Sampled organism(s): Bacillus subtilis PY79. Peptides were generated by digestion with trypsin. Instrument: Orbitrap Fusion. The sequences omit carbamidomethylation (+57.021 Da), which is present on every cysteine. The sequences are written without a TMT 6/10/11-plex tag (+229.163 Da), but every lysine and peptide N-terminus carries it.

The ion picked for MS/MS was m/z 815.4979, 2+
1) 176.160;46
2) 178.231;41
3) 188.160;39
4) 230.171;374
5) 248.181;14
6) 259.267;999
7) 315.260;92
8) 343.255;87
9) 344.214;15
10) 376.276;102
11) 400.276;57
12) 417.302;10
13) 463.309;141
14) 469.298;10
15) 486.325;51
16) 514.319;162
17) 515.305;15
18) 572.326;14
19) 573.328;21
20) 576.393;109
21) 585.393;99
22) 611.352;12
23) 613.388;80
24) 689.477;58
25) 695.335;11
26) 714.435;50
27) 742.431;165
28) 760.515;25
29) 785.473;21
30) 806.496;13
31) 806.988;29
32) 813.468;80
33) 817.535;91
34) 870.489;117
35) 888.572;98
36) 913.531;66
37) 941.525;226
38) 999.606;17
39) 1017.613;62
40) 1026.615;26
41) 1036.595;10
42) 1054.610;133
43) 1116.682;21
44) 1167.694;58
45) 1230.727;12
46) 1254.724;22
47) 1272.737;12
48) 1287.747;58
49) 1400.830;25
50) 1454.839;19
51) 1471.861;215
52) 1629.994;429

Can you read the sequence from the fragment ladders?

Neutral mass 1628.981 Da (precursor m/z 815.4979, 2+).

y series, read from the C-terminus, starting from water plus a proton (19.018):
y1 376.276: +357.258 = K(+229.16)
y2 463.309: +87.033 = S
y3 576.393: +113.084 = L/I
y4 689.477: +113.084 = L/I
y5 760.515: +71.038 = A
y6 817.535: +57.020 = G
y7 888.572: +71.037 = A
y8 1017.613: +129.041 = E
y9 1116.682: +99.069 = V
y10 1230.727: +114.045 = N
y11 1287.747: +57.020 = G
MH+ minus the last y ion: 342.24 = L/I with the terminal +229.16

b series (read from the N-terminus; start 1.007, a proton):
b1 343.255: +342.248 = L/I with the terminal +229.16
b2 400.276: +57.021 = G
b3 514.319: +114.043 = N
b4 613.388: +99.069 = V
b5 742.431: +129.043 = E
b6 813.468: +71.037 = A
b7 870.489: +57.021 = G
b8 941.525: +71.036 = A
b9 1054.610: +113.085 = L/I
b10 1167.694: +113.084 = L/I
b11 1254.724: +87.030 = S
Subtracting water and the last b ion from MH+: 357.25 = K(+229.16)

The matched peptide reads LGNVEAGAILSK and has a calculated mass of 1628.987 Da. Caveat: nothing in these steps tells L from I.

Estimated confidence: very strong, 99%
What each peak is: y1+ 376.276, y2+ 463.309, y3+ 576.393, y4+ 689.477, y5+ 760.515, y6+ 817.535, y7+ 888.572, y8+ 1017.613, y9+ 1116.682, y10+ 1230.727, y11+ 1287.747, b1+ 343.255, b2+ 400.276, b3+ 514.319, b4+ 613.388, b5+ 742.431, b6+ 813.468, b7+ 870.489, b8+ 941.525, b9+ 1054.610, b10+ 1167.694, b11+ 1254.724, y8-H2O+ 999.606, b9-H2O+ 1036.595, a1+ 315.260, a3+ 486.325, a4+ 585.393, a5+ 714.435, a6+ 785.473, a8+ 913.531, a9+ 1026.615, precursor-H2O++ 806.496, precursor-NH3++ 806.988, precursor+ 1629.994, cleaved tag 230.171